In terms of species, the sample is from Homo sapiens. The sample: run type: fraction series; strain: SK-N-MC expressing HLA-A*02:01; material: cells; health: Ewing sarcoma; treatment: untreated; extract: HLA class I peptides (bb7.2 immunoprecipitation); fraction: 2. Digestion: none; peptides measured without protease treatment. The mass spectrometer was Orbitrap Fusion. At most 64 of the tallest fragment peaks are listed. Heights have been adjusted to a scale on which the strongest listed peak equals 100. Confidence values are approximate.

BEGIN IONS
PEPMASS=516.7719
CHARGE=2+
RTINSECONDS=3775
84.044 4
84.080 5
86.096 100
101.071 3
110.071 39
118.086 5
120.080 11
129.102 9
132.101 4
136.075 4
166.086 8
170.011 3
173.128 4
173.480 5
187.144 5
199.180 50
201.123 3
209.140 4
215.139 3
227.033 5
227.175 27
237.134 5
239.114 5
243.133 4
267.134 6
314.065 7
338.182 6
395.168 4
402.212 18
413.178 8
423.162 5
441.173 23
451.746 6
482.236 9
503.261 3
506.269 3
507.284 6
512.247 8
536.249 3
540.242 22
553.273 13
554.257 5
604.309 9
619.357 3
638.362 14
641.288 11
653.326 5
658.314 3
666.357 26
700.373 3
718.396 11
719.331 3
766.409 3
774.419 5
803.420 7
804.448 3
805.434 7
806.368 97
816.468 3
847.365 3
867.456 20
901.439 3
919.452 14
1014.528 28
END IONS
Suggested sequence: LLSDTHVTF (confidence 99%)
Formula: C47H73N11O15; Share of listed intensity explained: 59%; Cleavages seen: 7 of 8; From protein: Nuclear receptor subfamily 2 group C member 2 (NR2C2, P49116); Protein's organism: Homo sapiens; Precursor neutral mass: 1031.529 Da
Peak assignments: 86.10 (imm(L/I)) | 806.37 (y7) | 199.18 (a2) | 110.07 (imm(H)) | 227.18 (b2) | 441.17 (int. SDTH) | 867.46 (b8) | 919.45 (y8) | 120.08 (imm(F)) | 604.31 (y5) | 166.09 (y1) | 267.13 (y2) | 338.18 (int. THV) | 237.13 (int. HV) | 239.11 (int. TH) | 173.13 (int. LS-CO) | 209.14 (int. HV-CO) | 766.41 (b7) | 901.44 (y8-H2O) | 201.12 (int. LS) | 503.26 (y4) | 719.33 (y6)